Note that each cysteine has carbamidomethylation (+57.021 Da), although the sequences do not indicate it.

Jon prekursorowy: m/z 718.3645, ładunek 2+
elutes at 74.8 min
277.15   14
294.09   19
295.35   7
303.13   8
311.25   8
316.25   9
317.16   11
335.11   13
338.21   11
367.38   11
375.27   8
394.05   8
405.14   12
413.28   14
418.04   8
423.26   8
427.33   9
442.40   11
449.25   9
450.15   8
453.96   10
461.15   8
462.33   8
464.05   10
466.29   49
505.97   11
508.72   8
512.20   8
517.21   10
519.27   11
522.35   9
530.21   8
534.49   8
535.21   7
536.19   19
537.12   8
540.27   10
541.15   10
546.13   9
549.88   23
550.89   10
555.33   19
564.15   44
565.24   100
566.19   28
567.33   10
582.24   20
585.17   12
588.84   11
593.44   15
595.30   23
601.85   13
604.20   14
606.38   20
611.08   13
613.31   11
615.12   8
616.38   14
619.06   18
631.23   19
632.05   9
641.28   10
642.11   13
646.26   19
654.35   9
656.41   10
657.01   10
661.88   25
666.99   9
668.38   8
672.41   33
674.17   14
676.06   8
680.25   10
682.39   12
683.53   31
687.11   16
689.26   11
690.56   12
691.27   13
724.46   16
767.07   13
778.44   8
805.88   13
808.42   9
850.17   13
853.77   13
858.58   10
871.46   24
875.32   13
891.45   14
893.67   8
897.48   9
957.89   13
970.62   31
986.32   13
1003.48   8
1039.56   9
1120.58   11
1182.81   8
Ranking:
1. [-17.0265]-QIIQVFEEYQR (prob. 99%)
Modified residues: cyclisation to pyroglutamate on the N-terminus
Mass error: +0.1 ppm
Cleavages seen: 5 of 10
Protein: Sperm-associated antigen 6 (TCDM_09750, V5D560)
Residues: 5-15
Ions assigned: y2 at 303.13 | b3 at 338.21 | b4-NH3 or y3-NH3 at 449.25 | y3 or b4 at 466.29 | b5 at 565.24 | b5 isotope at 566.19 | y4 at 595.30 | y5 at 724.46 | y6 at 871.46 | y7 or b8 at 970.62

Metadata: Sample: Trypanosoma cruzi Dm28c. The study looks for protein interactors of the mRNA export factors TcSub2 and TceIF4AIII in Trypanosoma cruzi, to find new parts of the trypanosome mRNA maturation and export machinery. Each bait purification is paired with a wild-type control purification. Sample conditions: strain: Dm28c; treatment: pull-down bait TceIF4AIII. Digest: trypsin. The instrument was LTQ Orbitrap XL ETD. Expect fragment mass errors of up to 0.5 m/z.